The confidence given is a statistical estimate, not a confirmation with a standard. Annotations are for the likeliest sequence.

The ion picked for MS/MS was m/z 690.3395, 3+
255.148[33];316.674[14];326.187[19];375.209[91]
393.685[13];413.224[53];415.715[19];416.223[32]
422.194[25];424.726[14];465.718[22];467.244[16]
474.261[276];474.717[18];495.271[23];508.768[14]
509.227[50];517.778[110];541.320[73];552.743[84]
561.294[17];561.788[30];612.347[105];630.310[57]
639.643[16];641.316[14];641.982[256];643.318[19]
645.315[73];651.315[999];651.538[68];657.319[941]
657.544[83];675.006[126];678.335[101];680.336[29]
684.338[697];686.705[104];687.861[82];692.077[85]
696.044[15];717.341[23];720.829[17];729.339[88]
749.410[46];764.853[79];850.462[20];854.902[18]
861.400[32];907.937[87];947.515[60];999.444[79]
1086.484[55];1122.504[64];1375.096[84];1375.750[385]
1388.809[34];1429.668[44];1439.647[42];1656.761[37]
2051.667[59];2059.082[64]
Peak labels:
  255.15 y2 +HV
  326.19 y3 +A
  413.22 y4 +S
  541.32 y5 +K
  612.35 y6 +A
  749.41 y7 +H
  375.21 y7²⁺
  850.46 y8 +T
  947.52 y9 +P
  474.26 y9²⁺
  517.78 y10²⁺ +S
  561.29 y11²⁺ +S
  467.24 b3 +RFY
  630.31 b4 +Y
  717.34 b5 +S
  861.40 b7 +SG
  474.72 b8²⁺ +S
  1122.50 b10 +SS
  729.34 b13²⁺ +PTH
  764.85 b14²⁺ +A
  907.94 b17²⁺ +KSA
  508.77 y10-H2O²⁺
  393.69 b6-H2O²⁺
  422.19 b7-H2O²⁺
  465.72 b8-H2O²⁺
  509.23 b9-H2O²⁺
  552.74 b10-H2O²⁺
  720.83 b13-NH3²⁺
  684.34 prec-H2O³⁺
Best candidate: RFYYSSGSSSPTHAKSAHV (confidence 0.99)
Molecular formula: C91H133N27O29 | Calculated mass: 2067.9763 Da | Error: +9.9 ppm | Explained intensity: 36% | Cleavages seen: 14 of 18 | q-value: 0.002 | Protein: Claudin-11 (Claudin-11, A0A5N4EK57) | Location: 266-284 | Species: Camelus dromedarius | Residues the ladder does not order: R1-Y3, S6-G7, H18-V19

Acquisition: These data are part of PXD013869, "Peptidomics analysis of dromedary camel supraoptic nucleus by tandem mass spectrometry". Sample species: Camelus dromedarius. Conditions of this sample: run type: fraction series; material: supraoptic nucleus; setting: summer; extract: aqueous 2,5-dihydroxybenzoic acid extract, C18 HPLC fraction. Enzyme field: none; sample not digested. The instrument used was impact HD.